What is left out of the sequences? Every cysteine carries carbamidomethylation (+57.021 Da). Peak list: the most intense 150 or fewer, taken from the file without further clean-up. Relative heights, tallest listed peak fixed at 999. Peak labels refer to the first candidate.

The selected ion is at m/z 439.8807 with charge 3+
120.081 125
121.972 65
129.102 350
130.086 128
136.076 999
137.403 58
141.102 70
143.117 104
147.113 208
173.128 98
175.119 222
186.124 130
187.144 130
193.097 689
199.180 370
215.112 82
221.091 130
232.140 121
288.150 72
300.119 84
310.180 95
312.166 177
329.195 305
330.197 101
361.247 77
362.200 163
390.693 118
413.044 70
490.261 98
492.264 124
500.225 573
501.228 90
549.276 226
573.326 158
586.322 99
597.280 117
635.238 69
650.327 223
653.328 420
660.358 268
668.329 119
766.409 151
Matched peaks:
ion	m/z
y1 +R	175.119
y2 +G	232.140
y3 +P	329.195
y4 +Y	492.264
y5 +G	549.276
y6 +T	650.327
b2 +MR	288.150
b4 +PD	500.225
b5 +P	597.280
b6 +A	668.329
y2-17	215.112
y3-17	312.166
GY-28 internal	193.097
GY internal	221.091
Imm-Y	136.076
y3+i	330.197
b4+i	501.228
Peptide call: MRPDPATGYPGR, 0.99
Mods: none | Formula: C56H88N18O17S | Calculated monoisotopic mass: 1316.6296 Da | Mass error: -7.0 ppm | Cleavages seen: 9 of 11 | Species: Olea europaea | Precursor neutral mass: 1316.620 Da | Residues whose order the peaks leave open: M1-R2, P3-D4

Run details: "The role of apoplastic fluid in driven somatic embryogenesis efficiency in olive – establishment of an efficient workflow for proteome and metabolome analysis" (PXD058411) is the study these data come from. Sample origin: Olea europaea subsp. europaea. The sample: strain: cultivar Galega vulgar, embryogenic line; material: conditioned culture medium (secretome). Digested with trypsin. The mass spectrometer used for acquisition was Orbitrap Exploris 240.